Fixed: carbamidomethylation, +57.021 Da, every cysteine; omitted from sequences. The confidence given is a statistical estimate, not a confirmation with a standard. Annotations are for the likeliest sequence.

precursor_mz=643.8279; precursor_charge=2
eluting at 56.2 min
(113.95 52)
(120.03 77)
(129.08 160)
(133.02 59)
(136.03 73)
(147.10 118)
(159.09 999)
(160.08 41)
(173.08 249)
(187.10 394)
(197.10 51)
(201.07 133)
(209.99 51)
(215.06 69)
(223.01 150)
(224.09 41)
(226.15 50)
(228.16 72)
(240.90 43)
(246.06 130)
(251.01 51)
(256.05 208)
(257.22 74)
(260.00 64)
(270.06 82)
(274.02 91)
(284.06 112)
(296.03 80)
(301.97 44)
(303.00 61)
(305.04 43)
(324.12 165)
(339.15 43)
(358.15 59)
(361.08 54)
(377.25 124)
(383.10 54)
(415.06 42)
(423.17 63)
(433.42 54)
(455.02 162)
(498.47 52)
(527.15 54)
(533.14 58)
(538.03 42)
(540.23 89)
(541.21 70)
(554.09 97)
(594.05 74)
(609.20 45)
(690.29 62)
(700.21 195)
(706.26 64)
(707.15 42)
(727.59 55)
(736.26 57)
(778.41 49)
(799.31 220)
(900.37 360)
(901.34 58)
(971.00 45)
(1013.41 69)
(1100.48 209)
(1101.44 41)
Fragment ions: {"147.10": "y1", "377.25": "y3", "540.23": "y4", "700.21": "y5", "799.31": "y6", "900.37": "y7", "1100.48": "y9", "187.10": "b2", "274.02": "b3", "129.08": "y1-H2O", "228.16": "y2-H2O", "256.05": "b3-H2O", "159.09": "a2", "246.06": "a3 or y2", "136.03": "immonium Y", "901.34": "y7+i", "1101.44": "y9+i"}
Top hit: SVSLTVCYMVK [99%]
Mods: only the fixed ones
Calculated mass: 1285.6410 Da
Bonds covered: 8 of 10
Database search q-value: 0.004
Order taken from the database: S1-V2, M9-V10

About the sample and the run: Digestion enzyme: trypsin. Note that fragmentation was by HCD. Fragment masses are of low resolution, good to about 0.5 m/z.